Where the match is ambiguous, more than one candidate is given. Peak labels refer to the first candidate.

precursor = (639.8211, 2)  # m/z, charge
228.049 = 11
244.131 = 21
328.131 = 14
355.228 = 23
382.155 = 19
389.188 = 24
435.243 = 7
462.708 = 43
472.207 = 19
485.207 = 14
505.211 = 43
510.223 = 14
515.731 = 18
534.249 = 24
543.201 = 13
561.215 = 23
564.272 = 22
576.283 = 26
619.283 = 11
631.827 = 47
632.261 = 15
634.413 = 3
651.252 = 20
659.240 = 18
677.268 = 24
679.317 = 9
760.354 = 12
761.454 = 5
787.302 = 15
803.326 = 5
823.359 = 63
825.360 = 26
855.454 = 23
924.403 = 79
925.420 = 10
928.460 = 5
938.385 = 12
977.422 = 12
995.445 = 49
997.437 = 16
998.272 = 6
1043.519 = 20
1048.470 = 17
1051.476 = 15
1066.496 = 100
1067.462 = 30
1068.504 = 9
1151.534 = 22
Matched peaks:
435.243 → y3 +KC[+57.0215]K
564.272 → y4 +E
679.317 → y5 +D
823.359 → y7 +GS
924.403 → y8 +T
462.708 → y8 2+
995.445 → y9 +A
1066.496 → y10 +A
355.228 → b4
977.422 → y9-H2O
1048.470 → y10-H2O
244.131 → internal AAT
Candidate peptides: {"VIAATGSDEKC[+57.0215]K": "confident"}
PTMs: carbamidomethylation on C11; Precursor error: -0.7 ppm; Share of listed intensity explained: 41%; Bonds covered: 7 of 11; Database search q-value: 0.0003; Source protein: Quinone oxidoreductase-like protein 2 (Cryzl2, Q3UNZ8); Species: Mus musculus; Precursor neutral mass: 1277.628 Da; Order not shown by the fragments: V1-I2, G6-S7, K10-K12

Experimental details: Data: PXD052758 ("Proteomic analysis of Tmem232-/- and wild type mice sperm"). Material from Mus musculus was analysed. Recorded for this sample: material: sperm from caudal epididymis; time: 8 weeks old; multiplexed genotypes: Tmem232 knockout and wild type. Peptides were produced with trypsin as the protease. Acquisition instrument: timsTOF Pro. Multiply charged fragments may be listed at their singly charged m/z, since the data were charge-deconvoluted.